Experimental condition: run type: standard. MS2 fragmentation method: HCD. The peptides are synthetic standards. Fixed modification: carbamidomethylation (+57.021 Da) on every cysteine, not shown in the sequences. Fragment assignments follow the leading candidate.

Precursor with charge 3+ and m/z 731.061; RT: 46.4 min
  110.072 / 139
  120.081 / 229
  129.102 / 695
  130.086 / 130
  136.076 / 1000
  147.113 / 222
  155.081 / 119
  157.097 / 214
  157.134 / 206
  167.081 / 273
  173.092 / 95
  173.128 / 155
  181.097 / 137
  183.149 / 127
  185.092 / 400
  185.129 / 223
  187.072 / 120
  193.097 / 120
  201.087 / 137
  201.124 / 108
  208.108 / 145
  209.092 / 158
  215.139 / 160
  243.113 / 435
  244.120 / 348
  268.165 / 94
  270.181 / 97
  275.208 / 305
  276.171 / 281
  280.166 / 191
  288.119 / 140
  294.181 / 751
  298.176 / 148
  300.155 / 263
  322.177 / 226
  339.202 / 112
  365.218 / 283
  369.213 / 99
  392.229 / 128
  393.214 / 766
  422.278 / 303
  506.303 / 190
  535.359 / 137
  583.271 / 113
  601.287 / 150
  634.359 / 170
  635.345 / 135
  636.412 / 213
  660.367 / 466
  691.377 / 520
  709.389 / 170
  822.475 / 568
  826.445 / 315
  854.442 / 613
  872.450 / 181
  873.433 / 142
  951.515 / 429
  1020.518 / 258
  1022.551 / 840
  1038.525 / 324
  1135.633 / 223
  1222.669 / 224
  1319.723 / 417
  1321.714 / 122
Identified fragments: y_1 = 147.113; y_2 = 275.208; y_3 = 422.278; y_4 = 535.359; y_5 = 636.412; y_7 = 822.475; y_8 = 951.515; y_9 = 1022.551; y_10 = 1135.633; y_11 = 1222.669; y_12 = 1319.723; y_12++ = 660.367; b_3 = 339.202; b_7 = 709.389; b_8 = 872.450; y_1-H2O = 129.102; y_1-NH3 = 130.086; b_2-H2O = 208.108; b_2-NH3 = 209.092; b_3-NH3 = 322.177; b_4-H2O = 392.229; b_4-NH3 = 393.214; b_5-NH3 = 506.303; b_6-H2O = 634.359; b_6-NH3 = 635.345; b_7-H2O = 691.377; b_8-H2O = 854.442; b_10-H2O = 1038.525; internal PS-CO = 157.097; internal LA-CO = 157.134; internal PS-H2O = 167.081; internal AE-CO = 173.092; internal SI-CO = 173.128; internal PS = 185.092; internal LA = 185.129; internal EG = 187.072; internal AE = 201.087; internal SI = 201.124; internal TL = 215.139; internal FK = 276.171; internal PSI-H2O = 280.166; internal GET = 288.119; internal PSI = 298.176; internal LEG = 300.155; internal PSIA = 369.213; imm. F = 120.081; imm. Y = 136.076
Sequence: QPLALEGYPSIAEGETLFKK
Assignment confidence: 99%
PTMs: none
Backbone bonds with an ion: 13 of 19
Neutral mass: 2190.161 Da
Order not shown by the fragments: Q1-L3, A4-G7, G14-E15